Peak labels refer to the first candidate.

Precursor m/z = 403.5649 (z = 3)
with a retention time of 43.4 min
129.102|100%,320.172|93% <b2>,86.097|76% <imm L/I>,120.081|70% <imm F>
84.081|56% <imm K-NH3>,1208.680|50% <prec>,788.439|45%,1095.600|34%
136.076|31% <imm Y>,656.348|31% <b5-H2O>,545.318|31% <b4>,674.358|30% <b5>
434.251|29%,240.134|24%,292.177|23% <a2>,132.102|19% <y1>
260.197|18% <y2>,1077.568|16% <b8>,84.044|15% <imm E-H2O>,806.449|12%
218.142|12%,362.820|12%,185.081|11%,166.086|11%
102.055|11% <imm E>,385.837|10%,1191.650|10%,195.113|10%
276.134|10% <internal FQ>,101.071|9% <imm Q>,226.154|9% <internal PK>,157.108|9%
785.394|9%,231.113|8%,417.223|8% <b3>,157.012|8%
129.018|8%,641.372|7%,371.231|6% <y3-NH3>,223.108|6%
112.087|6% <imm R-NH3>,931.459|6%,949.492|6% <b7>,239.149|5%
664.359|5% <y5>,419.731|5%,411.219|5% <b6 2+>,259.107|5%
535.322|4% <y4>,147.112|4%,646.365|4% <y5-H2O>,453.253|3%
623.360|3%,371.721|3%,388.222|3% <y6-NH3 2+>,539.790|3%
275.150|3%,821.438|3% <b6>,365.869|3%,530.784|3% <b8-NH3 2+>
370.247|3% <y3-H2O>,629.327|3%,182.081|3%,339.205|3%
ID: RYPKEFQKL
P(correct): 0.99
Modified residues: none; Elemental formula: C57H89N15O14; Calculated mass: 1207.6713 Da; Mass error: +1.3 ppm; Intensity explained: 60%; Neutral mass: 1207.673 Da; Stretches of unproven order: R1-Y2

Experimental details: The biological material was derived from Homo sapiens. Sample details: extract: MHC class I immunoprecipitated peptides. The samples were not digested with a protease. MS instrument: orbitrap.